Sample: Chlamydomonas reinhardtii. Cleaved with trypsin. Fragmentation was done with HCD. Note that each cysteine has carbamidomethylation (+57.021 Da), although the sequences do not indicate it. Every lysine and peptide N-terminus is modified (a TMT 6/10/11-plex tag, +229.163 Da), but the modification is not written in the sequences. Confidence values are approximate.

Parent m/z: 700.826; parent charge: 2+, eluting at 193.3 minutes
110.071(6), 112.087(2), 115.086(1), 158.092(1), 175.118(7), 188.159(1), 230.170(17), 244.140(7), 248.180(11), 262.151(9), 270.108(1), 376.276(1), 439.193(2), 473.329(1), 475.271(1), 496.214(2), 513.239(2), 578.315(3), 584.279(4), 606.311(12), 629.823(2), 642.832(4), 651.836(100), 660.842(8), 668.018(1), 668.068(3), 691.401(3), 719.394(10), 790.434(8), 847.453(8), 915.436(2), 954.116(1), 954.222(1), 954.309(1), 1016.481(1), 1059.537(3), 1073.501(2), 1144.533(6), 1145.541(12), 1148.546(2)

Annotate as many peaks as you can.
mz,ion
175.118,y1+
475.271,b3+
606.311,b4+
719.394,b5+
790.434,b6+
847.453,b7+
1059.537,b9+
158.092,y1-NH3+
244.140,y2-H3PO4+
513.239,y5-H3PO4+
584.279,y6-H3PO4+
915.436,y9-H3PO4+
1016.481,y10-H3PO4+
578.315,a4+
691.401,a5+
651.836,precursor-H3PO4++
270.108,internal GPD
112.087,imm. R-NH3
230.170,cleaved tag

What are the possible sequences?
GTSMIAGPDS[Phospho]R (prob. 99%)

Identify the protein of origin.
Fibrocystin-L (CHLRE_07g340450v5, A0A2K3DKH4), residues 4834 to 4844.

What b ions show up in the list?
b3, b4, b5, b6, b7 and b9.

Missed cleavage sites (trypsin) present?
No missed sites.

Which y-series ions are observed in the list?
y1.